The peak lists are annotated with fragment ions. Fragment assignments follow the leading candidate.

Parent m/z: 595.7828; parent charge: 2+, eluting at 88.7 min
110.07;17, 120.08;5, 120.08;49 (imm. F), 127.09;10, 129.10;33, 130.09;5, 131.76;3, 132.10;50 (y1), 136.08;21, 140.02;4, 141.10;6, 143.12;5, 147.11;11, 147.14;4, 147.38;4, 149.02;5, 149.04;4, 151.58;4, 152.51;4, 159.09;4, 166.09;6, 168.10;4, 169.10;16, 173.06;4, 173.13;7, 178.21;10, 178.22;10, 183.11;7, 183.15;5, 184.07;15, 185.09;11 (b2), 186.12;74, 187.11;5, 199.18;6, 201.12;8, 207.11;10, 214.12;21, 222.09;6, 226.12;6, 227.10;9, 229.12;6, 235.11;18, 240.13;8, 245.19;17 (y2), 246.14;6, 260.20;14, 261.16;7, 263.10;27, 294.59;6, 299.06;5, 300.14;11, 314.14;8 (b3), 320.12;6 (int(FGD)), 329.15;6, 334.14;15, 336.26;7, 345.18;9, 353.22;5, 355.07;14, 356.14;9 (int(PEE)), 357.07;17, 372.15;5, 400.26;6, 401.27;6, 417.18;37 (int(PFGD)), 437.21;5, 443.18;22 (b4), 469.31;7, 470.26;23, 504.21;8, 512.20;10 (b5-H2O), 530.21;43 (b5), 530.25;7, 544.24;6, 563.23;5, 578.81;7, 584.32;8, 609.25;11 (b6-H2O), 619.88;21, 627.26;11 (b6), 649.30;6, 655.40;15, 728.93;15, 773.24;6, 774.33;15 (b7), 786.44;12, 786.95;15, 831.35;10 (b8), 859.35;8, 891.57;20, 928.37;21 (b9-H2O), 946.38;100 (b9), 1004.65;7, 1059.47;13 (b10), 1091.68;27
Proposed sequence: SPEESPFGDLL [99%]
Calculated mass: 1189.5503 Da
Matched intensity: 36%
Cleavages seen: 9 of 10
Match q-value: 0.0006
Protein's organism: Homo sapiens
Precursor neutral mass: 1189.551 Da
Stretches of unproven order: S1-P2

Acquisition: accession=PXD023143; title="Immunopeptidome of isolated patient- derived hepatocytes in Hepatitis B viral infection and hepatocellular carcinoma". Origin (species): Homo sapiens. Sample conditions: extract: HLA-I bound peptides (immunoprecipitation). Protease: none. Precursors were fragmented using HCD; instrument: Orbitrap Fusion Lumos.